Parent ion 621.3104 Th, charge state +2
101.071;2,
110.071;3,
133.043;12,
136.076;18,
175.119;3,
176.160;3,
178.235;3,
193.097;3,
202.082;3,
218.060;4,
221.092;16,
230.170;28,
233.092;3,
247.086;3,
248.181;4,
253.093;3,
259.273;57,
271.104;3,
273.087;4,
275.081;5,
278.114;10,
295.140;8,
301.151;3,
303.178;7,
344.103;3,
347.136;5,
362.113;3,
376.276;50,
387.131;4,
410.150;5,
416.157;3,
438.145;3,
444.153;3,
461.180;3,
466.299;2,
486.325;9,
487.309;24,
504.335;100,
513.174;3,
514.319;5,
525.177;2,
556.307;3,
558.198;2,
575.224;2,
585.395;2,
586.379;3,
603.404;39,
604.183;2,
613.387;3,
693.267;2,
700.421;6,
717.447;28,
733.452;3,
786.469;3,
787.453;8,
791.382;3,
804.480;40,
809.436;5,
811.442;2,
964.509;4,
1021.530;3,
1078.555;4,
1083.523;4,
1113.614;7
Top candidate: YGGC(cam)SNVQK(tmt)
ID confidence: 0.99
Runners-up: -
Modified residues: carbamidomethylation on C4 and a TMT 6/10/11-plex tag on K9 | Monoisotopic mass: 1240.6073 Da | Precursor mass error: -0.9 ppm | Matched intensity: 73% | Backbone bonds with an ion: 8 of 8 | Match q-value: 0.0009 | Protein: Pyruvate dehydrogenase inhibitor (pdhI, Q45063) | Organism: Bacillus subtilis | Measured neutral mass: 1240.606 Da | Residues the ladder does not order: none
Fragment annotation:
y1+ 376.276
y2+ 504.335
y3+ 603.404
y4+ 717.447
y5+ 804.480
y6+ 964.509
y7+ 1021.530
y8+ 1078.555
b2+ 221.092
b3+ 278.114
b4+ 438.145
b5+ 525.177
y2-H2O+ 486.325
y2-NH3+ 487.309
y3-H2O+ 585.395
y3-NH3+ 586.379
y4-NH3+ 700.421
y5-H2O+ 786.469
y5-NH3+ 787.453
a2+ 193.097
a4+ 410.150
int. SN 202.082
int. GC(cam) 218.060
int. GGC(cam) 275.081
int. SNV 301.151
int. C(cam)SN-H2O 344.103
int. C(cam)SN 362.113
int. C(cam)SNV 461.180
immonium Q 101.071
immonium C(cam) 133.043
immonium Y 136.076
intact tag 230.170

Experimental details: Species sampled: Bacillus subtilis PY79. Experimental condition: strain: PY79; material: mature spores; extract: high pH reversed-phase peptide fraction; fraction: 2. Cleaved with trypsin. Data were collected on Orbitrap Fusion.